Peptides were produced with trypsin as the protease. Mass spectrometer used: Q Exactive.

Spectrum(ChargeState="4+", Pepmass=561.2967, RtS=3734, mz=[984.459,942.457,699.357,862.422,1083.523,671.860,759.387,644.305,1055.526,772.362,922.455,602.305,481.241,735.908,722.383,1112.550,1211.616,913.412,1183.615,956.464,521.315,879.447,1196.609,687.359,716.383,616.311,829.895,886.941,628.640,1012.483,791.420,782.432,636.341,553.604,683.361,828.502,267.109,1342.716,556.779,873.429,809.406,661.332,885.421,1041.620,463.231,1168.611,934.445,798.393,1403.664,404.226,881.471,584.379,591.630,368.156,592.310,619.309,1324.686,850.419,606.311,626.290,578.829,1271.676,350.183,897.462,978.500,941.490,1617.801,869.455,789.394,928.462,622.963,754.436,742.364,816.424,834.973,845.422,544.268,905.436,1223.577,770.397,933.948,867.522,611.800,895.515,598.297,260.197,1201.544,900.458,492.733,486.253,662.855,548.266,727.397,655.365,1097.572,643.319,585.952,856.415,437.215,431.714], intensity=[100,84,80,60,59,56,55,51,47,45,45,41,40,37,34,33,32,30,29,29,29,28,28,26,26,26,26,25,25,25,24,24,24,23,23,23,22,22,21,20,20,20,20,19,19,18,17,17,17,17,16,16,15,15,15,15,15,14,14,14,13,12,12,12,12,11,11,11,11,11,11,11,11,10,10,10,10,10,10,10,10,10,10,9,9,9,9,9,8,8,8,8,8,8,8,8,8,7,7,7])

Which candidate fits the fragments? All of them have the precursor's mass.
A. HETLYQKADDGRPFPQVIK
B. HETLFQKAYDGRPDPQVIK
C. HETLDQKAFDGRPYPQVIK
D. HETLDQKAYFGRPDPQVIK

A. b and y ions matched: 26 for A, 12 for B, 12 for C and 13 for D.

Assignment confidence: 0.99
Assigned peaks: 260.197: y2 | 584.379: y5 | 828.502: y7 | 1041.620: y9 | 521.315: y9^2+ | 578.829: y10^2+ | 1271.676: y11 | 636.341: y11^2+ | 1342.716: y12 | 671.860: y12^2+ | 735.908: y13^2+ | 881.471: y15^2+ | 267.109: b2 | 368.156: b3 | 481.241: b4 | 644.305: b5 | 772.362: b6 | 900.458: b7 | 486.253: b8^2+ | 1201.544: b10 | 829.895: b14^2+ | 553.604: b14^3+ | 585.952: b15^3+ | 942.457: b16^2+ | 628.640: b16^3+ | 699.357: b18^3+ | 662.855: y12-H2O^2+ | 727.397: y13-NH3^2+ | 791.420: y14-NH3^2+ | 463.231: b4-H2O | 626.290: b5-H2O | 933.948: b16-NH3^2+ | 616.311: a5 | 934.445: b16-NH3^2+ isotope